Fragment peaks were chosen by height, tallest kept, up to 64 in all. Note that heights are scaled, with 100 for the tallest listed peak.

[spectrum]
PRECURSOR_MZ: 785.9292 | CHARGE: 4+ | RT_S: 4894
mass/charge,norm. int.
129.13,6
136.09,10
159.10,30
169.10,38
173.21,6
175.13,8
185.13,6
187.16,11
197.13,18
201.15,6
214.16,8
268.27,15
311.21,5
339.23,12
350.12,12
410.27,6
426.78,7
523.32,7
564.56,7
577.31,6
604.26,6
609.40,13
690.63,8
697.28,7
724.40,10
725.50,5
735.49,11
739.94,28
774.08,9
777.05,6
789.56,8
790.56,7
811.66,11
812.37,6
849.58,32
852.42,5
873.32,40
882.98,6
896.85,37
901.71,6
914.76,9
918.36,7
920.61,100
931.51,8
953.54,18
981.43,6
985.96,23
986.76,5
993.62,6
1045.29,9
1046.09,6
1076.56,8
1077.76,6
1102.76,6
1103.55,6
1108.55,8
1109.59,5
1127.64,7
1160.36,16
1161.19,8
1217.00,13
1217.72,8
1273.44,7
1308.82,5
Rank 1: SVPVAAALLDDKQRPALLEATEKDYASLR (near certain)
Elemental formula: C138H230N38O45; Theoretical neutral mass: 3139.6877 Da; Precursor error: -0.0 ppm; Explained intensity: 53%; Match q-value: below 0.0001; Source protein: Methionine synthase (metH, A0QZX6); Order not fixed by the main ion series: S1-V2, K12-E22, Y25-L28
Ion assignments: 175.13 (y1+), 609.40 (y5+), 724.40 (y6+), 852.42 (y7+), 426.78 (y7++), 1045.29 (y18++), 697.28 (y18+++), 1102.76 (y19++), 735.49 (y19+++), 1160.36 (y20++), 774.08 (y20+++), 1217.00 (y21++), 811.66 (y21+++), 1273.44 (y22++), 849.58 (y22+++), 896.85 (y24+++), 920.61 (y25+++), 953.54 (y26+++), 187.16 (b2+), 169.10 (b2-H2O+), 159.10 (a2+), 136.09 (imm. Y), 725.50 (y6+ isotope)

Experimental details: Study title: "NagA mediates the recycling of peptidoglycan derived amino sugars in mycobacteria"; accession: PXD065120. The sample material stems from Mycolicibacterium smegmatis. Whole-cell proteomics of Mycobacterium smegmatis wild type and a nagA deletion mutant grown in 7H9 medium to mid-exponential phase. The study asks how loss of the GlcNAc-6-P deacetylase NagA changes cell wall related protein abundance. Sample details: material: whole cells; medium: Middlebrook 7H9; time: mid-exponential phase (OD600 0.8); genotype: wild type. The digestion used trypsin. MS/MS acquired on Orbitrap Fusion. The fragment scans are low resolution (about ±0.5 m/z).